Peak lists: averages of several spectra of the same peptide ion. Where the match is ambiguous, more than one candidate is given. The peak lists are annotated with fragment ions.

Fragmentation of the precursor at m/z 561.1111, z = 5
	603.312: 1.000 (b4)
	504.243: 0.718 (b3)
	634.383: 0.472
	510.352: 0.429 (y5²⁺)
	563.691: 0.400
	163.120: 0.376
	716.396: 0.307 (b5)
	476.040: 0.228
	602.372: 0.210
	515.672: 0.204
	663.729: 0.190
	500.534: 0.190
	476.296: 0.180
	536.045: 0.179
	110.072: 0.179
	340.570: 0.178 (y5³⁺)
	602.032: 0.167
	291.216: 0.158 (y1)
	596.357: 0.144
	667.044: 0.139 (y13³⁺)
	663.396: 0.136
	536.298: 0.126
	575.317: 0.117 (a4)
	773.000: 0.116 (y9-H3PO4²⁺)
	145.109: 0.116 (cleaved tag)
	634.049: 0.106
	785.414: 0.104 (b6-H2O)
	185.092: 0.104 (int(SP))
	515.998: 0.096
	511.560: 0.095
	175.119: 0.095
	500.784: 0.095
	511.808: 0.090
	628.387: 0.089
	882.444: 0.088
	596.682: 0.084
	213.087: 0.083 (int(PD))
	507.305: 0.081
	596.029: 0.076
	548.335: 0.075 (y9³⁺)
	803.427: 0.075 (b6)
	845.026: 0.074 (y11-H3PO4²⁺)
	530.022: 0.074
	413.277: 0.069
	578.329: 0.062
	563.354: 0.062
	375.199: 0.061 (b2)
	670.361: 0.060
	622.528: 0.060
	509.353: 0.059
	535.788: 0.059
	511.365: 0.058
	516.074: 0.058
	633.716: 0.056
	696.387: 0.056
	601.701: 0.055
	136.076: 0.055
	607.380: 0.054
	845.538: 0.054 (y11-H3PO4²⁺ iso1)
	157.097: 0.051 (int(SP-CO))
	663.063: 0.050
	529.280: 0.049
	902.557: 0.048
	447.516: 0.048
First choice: (itraq4)-TEEVLSPDGSPSK(itraq4)S(ph)PSK(itraq4)K(itraq4)K(itraq4) [50%] / (itraq4)-TEEVLSPDGS(ph)PSK(itraq4)SPSK(itraq4)K(itraq4)K(itraq4) [25%] / (itraq4)-TEEVLSPDGSPS(ph)K(itraq4)SPSK(itraq4)K(itraq4)K(itraq4) [15%]
The fragments leave the site open.
Protein: Gamma-adducin (Add3, Q9QYB5)
Protein's organism: Mus musculus

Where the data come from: Organism: Mus musculus. Fragmentation used: HCD.